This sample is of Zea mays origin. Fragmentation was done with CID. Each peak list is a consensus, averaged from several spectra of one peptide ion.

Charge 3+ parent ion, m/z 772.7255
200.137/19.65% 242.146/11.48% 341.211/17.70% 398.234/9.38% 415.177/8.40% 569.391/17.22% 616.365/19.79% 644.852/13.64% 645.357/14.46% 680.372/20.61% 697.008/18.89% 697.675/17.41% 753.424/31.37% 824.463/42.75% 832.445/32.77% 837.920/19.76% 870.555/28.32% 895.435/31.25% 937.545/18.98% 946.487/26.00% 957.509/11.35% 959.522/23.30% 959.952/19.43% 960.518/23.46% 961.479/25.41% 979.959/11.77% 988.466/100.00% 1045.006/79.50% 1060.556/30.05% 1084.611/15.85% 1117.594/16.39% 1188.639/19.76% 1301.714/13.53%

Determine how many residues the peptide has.
It has 21 residues.

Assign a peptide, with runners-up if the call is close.
NILGEDEGEAGFFLAHQLISR
Confidence: 0.99

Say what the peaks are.
200.137	a2
242.146	int(QL)
341.211	b3
398.234	b4
415.177	int(LGED)
616.365	y5
644.852	y11++
645.357	y11++ M+1
680.372	y12++
697.008	y19+++
753.424	y6
824.463	y7
837.920	y15++
895.435	y16++
937.545	y8
959.952	y17++
979.959	y18-NH3++
988.466	y18++
1045.006	y19++
1084.611	y9